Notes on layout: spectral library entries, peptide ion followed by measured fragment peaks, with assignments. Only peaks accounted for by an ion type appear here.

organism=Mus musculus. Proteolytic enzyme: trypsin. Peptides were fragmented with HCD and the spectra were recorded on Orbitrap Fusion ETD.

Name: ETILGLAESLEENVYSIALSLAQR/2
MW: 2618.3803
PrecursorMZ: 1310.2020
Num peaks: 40
175.1191 16 y1+
213.0870 16 b2-H2O+
215.1384 6 int(TI)
231.0982 10 b2+
303.1773 12 y2+
326.1715 25 b3-H2O+
344.1830 14 b3+
374.2156 31 y3+
401.2058 9 int(LAES)
439.2560 8 b4-H2O+
486.2931 8 a5+
487.3008 19 y4+
496.2794 37 b5-H2O+
514.2884 18 b5+
574.3327 75 y5+
609.3643 22 b6-H2O+
627.3744 12 b6+
680.3987 21 b7-H2O+
687.4175 38 y6+
698.4079 12 b7+
758.4547 100 y7+
809.4480 12 b8-H2O+
827.4443 8 b8+
871.5374 24 y8+
896.4803 13 b9-H2O+
914.4861 8 b9+
958.5691 59 y9+
1121.6326 88 y10+
1334.7419 54 y12+
1463.7889 38 y13+
1480.7523 7 b14-H2O+
1498.7620 9 b14+
1592.8336 46 y14+
1705.9180 13 y15+
1706.9200 21 y15+ iso1
1792.9452 24 y16+
1793.9517 31 y16+ iso1
1921.9954 21 y17+
1993.0203 16 y18+
1994.0278 27 y18+ iso1
ID confidence: high, 99%